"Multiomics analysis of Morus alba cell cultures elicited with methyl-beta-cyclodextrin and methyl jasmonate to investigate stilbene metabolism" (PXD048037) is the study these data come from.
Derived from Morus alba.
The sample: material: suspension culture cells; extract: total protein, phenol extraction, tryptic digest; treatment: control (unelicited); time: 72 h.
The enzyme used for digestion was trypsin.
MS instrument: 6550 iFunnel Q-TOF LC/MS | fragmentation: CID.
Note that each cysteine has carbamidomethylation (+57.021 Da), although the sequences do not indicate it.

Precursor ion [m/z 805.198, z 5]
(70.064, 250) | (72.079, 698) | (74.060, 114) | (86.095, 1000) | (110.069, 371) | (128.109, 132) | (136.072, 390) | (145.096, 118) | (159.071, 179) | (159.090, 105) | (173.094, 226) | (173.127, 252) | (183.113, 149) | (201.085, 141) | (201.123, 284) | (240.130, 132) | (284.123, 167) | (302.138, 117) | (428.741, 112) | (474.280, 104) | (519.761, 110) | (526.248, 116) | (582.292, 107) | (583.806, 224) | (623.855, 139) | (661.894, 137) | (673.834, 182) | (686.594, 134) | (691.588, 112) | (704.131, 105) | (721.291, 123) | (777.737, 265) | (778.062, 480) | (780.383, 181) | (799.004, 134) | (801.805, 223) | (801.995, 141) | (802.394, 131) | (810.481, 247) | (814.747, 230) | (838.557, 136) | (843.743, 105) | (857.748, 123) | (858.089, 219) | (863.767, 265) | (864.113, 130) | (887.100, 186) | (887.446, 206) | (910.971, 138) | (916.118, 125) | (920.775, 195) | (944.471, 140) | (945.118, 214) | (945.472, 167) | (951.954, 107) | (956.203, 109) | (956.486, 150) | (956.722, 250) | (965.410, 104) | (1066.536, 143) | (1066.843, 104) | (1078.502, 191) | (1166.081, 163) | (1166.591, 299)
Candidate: VTGEGDDKYLIATAEQPLCAYHLDDWIHPSQLPIR
P(correct): 90%
Modified residues: only the fixed ones; Molecular formula: C180H273N47O56S; Intensity explained: 49%; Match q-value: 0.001; Neutral mass: 4020.954 Da; Stretches of unproven order: V1-T2, G3-Y9, A14-Q16, P17-A20, Y21-D25, W26-I27, P29-R35
Ion assignments: 70.06 (immonium P), 72.08 (immonium V), 74.06 (immonium T), 86.10 (immonium L/I), 110.07 (immonium H), 159.09 (immonium W), 173.13 (a2), 183.11 (b2-18), 201.09 (int AE), 201.12 (b2), 240.13 (b3-18), 474.28 (y8^2+), 623.86 (y10^2+), 673.83 (b13-17^2+), 777.74 (y19^3+), 801.81 (precursor-17^5+), 810.48 (y7), 887.10 (y22^3+), 920.78 (y23^3+), 944.47 (y24^3+), 945.47 (y15^2+), 965.41 (b9), 1078.50 (b10), 1166.08 (y19^2+), 1166.59 (y19^2+ M+1)